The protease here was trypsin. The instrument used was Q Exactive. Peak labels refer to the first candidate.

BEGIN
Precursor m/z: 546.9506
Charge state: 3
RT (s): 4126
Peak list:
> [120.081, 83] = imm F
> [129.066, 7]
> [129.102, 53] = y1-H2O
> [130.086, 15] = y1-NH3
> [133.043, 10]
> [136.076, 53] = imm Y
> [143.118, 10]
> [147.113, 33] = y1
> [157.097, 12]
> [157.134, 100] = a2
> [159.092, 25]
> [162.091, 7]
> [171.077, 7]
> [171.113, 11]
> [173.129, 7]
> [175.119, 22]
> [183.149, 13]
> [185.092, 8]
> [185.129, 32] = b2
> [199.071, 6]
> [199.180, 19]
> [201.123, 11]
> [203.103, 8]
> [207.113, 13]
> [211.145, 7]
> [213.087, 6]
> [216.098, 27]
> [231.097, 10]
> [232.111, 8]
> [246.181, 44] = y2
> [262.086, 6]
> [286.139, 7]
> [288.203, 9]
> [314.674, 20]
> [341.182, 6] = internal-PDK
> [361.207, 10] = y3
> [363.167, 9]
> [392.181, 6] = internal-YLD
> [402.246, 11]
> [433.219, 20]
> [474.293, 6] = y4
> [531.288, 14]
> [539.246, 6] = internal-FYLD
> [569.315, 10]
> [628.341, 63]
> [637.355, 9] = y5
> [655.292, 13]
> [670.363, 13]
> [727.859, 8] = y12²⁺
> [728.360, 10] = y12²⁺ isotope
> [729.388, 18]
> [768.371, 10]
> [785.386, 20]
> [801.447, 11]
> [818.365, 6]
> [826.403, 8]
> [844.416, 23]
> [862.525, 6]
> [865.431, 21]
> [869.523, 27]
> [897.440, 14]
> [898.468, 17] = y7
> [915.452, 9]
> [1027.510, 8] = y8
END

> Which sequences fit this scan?
AISPDKENFYLDVK (secure)

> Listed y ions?
y1, y2, y3, y4, y5, y7, y8 and y12.

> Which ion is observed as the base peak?
The ion a2 accounts for m/z 157.134: the first 2 residues (AI), charge 1+, minus CO.